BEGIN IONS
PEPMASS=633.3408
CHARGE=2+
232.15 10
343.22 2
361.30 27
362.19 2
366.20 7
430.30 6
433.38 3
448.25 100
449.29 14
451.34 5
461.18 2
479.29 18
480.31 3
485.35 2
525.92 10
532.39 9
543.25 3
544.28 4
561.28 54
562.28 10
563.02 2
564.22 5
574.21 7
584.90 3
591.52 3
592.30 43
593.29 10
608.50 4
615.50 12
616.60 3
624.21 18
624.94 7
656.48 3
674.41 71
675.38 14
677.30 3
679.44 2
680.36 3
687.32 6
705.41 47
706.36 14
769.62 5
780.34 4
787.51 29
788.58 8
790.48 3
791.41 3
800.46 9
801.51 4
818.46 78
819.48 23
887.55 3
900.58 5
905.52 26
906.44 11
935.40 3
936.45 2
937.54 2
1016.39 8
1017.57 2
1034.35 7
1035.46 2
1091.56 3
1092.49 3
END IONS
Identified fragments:
232.15,y2
361.30,y3
448.25,y4
561.28,y5
674.41,y6
787.51,y7
900.58,y8
532.39,y9++
366.20,b3
479.29,b4
592.30,b5
705.41,b6
818.46,b7
905.52,b8
1091.56,b10
343.22,y3-H2O
430.30,y4-H2O
543.25,y5-H2O
544.28,y5-NH3
656.48,y6-H2O
461.18,b4-H2O
574.21,b5-H2O
687.32,b6-H2O
800.46,b7-H2O
887.55,b8-H2O
790.48,a7
624.21,parent-H2O++
362.19,y3 iso1
449.29,y4 iso1
480.31,b4 iso1
562.28,y5 iso1
593.29,b5 iso1
675.38,y6 iso1
706.36,b6 iso1
788.58,y7 iso1
801.51,b7-H2O iso1
819.48,b7 iso1
906.44,b8 iso1
Peptide: SDYLILLSEGR, confident
Formula: C56H92N14O19
Calculated monoisotopic mass: 1264.6663 Da
Intensity explained: 87%
Backbone bonds with an ion: 9 of 10
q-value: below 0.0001
Neutral mass: 1264.667 Da

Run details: Species in the dataset: Bathymodiolus thermophilus and Bathymodiolus azoricus. Sample details: material: gill tissue. Digestion enzyme: trypsin. Fragment masses are of low resolution, good to about 0.5 m/z.